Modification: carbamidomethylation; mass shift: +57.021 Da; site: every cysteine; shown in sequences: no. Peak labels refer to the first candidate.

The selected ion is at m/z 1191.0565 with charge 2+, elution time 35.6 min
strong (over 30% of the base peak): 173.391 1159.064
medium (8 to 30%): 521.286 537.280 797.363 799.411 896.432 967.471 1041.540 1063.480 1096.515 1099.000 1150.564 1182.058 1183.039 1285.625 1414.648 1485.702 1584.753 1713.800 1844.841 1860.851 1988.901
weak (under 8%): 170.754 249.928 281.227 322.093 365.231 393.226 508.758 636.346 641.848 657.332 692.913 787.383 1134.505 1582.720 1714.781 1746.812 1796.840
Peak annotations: 537.280 y5; 636.346 y6 +V; 799.411 y7 +Y; 1041.540 y9 +LE; 1414.648 y12 +EED; 1485.702 y13 +A; 1584.753 y14 +V; 1713.800 y15 +E; 1860.851 y16 +M(ox); 1988.901 y17 +Q; 1063.480 y18²⁺ +H; 1099.000 y19²⁺ +A; 393.226 b4; 521.286 b5 +Q; 797.363 b7 +M(ox)E; 896.432 b8 +V; 967.471 b9 +A; 1096.515 b10 +E; 1582.720 b14; 1844.841 b16 +YV; 1796.840 y16-CH4SO; 365.231 a4; 1159.064 precursor-CH4SO²⁺; 1182.058 precursor-H2O²⁺
Proposed peptide: IAAHQM(ox)EVAEEDLEYVGASFR
ID confidence: 0.99
PTMs: oxidation on M6
Chemical formula: C103H157N27O36S
Bonds covered: 13 of 20
Taxon: Ferrimicrobium acidiphilum
Precursor neutral mass: 2380.098 Da
Residues the ladder does not order: I1-A2, E11-D12, L13-E14, G17-R21

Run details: Derived from Ferrimicrobium acidiphilum DSM 19497. The sample: run type: fraction series; strain: DSM 19497; material: cells; fraction: basic reverse phase fraction 06. Peptides were produced with trypsin as the protease. Fragmentation by HCD; spectra measured on Orbitrap Fusion.